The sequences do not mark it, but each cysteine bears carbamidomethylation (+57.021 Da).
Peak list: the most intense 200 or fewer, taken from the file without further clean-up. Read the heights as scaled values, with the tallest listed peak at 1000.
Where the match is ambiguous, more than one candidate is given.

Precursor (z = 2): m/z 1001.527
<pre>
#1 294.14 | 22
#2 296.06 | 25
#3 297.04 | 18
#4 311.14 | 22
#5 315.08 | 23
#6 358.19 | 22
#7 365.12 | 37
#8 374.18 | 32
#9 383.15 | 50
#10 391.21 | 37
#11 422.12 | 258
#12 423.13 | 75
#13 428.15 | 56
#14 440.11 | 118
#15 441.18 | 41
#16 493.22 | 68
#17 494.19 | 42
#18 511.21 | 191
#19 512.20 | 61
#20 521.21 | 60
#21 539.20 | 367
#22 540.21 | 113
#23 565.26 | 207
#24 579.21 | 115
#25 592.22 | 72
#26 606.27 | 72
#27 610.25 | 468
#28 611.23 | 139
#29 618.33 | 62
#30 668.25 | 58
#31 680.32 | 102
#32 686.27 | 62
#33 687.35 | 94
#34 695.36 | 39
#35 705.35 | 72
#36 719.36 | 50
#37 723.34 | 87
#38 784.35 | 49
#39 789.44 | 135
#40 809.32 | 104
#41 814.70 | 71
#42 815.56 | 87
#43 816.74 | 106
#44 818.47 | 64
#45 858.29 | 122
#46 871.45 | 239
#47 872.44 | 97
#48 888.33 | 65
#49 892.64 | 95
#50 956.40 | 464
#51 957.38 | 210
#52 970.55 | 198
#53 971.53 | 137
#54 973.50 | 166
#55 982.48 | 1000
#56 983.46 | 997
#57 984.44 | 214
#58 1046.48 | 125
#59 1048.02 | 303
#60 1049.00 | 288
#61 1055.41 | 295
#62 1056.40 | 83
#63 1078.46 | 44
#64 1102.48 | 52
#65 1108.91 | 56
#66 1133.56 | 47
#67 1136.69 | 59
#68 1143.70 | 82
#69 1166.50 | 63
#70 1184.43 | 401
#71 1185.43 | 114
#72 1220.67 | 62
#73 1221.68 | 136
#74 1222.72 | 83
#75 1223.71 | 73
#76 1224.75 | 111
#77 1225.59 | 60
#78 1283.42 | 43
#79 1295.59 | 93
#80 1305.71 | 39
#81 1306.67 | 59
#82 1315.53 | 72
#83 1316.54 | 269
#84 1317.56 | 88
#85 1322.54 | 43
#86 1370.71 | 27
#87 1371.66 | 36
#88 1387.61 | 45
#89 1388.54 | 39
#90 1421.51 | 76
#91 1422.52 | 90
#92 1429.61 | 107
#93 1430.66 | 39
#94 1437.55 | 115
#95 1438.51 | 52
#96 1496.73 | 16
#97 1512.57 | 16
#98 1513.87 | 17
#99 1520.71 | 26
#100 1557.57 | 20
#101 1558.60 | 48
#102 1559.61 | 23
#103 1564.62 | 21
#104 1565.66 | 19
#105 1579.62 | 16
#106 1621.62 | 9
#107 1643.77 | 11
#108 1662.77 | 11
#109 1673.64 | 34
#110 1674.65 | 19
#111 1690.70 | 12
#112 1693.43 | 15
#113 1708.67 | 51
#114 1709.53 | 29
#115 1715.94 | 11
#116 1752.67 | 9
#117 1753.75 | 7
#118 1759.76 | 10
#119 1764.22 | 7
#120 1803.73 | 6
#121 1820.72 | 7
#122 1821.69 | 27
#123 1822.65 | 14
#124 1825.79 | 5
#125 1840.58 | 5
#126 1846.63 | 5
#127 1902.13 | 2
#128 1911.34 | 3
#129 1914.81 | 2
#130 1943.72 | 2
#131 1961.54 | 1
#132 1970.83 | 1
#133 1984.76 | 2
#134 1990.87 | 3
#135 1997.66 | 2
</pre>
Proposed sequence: VTQDELK[+4.0251]EVFEDAAEIR[+6.0201], probability 99%
Formula: C80[13C]6H134[2H]4N22O32; Residues whose order the peaks leave open: V1-E5
Assigned peaks:
y2	294.14
b3-H2O	311.14
y3	423.13
y4	494.19
y5	565.26
b6-H2O	668.25
y6	680.32
b6	686.27
y7	809.32
b7	818.47
y8	956.40
y8 iso1	957.38
b9	1046.48
y9	1055.41
y9 iso1	1056.40
y10-H2O	1166.50
y10	1184.43
y10 iso1	1185.43
y11	1316.54
y11 iso1	1317.56
b11	1322.54
y12	1429.61
y12 iso1	1430.66
b12	1437.55
b12 iso1	1438.51
b15-H2O	1690.70
b15	1708.67
b15 iso1	1709.53
b16	1821.69
b16 iso1	1822.65

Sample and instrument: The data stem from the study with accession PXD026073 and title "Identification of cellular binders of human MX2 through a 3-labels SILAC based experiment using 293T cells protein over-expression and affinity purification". Sampled organism(s): Homo sapiens. The sample: strain: 293T; material: cell lysate; extract: streptavidin affinity purification. Cleaved with trypsin. Instrument used: LTQ Orbitrap Velos. Fragments were measured at unit resolution, so match them within 0.5 m/z.